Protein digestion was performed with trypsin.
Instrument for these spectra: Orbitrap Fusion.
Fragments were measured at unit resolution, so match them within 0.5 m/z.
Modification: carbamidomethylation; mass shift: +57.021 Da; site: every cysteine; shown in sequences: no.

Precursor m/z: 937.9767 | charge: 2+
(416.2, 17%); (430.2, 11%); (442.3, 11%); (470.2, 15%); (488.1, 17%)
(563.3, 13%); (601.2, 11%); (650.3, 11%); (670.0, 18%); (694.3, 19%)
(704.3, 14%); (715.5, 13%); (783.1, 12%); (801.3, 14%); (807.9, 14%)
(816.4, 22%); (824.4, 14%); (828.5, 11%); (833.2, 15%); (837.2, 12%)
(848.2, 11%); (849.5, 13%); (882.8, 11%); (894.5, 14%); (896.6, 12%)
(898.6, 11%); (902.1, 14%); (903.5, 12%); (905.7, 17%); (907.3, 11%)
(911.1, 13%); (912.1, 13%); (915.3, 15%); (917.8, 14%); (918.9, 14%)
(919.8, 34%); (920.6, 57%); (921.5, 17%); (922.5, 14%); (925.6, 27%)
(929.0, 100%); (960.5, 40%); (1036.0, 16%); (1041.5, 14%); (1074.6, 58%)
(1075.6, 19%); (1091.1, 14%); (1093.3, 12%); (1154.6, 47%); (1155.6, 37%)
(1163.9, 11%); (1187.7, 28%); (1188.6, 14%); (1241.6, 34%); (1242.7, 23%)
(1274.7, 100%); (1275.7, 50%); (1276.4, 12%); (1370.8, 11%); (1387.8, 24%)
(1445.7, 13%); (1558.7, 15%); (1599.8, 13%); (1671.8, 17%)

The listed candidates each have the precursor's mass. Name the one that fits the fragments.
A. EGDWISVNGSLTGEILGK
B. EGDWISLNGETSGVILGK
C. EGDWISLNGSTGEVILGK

C
A count of matched b and y ions gives 11 for A, 15 for B and 17 for C.

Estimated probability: 0.99
Annotated peaks: 430.2 [y4], 715.5 [y7], 816.4 [y8], 903.5 [y9], 960.5 [y10], 1074.6 [y11], 1187.7 [y12], 1274.7 [y13], 1387.8 [y14], 694.3 [y14(2+)], 488.1 [b4], 601.2 [b5], 801.3 [b7], 915.3 [b8], 1445.7 [b14], 1558.7 [b15], 1671.8 [b16], 1370.8 [y14-NH3], 470.2 [b4-H2O], 1041.5 [b10-H2O], 929.0 [prec-H2O(2+)], 1075.6 [y11 isotope], 1188.6 [y12 isotope], 1275.7 [y13 isotope]